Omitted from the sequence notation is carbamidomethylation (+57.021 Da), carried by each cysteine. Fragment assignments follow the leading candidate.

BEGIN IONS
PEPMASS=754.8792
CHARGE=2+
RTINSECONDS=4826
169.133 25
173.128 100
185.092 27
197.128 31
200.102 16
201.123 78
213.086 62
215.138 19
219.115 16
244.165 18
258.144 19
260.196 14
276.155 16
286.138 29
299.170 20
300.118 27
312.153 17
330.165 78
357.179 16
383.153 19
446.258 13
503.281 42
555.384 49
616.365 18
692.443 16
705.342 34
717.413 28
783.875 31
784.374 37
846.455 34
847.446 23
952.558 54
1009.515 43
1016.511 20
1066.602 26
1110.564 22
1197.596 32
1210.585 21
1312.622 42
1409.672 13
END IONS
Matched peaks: nothing assigned
Proposed peptide: unidentified
Measured neutral mass: 1507.744 Da

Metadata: The peptides result from digestion with trypsin. How were the spectra acquired? On Q Exactive, using HCD.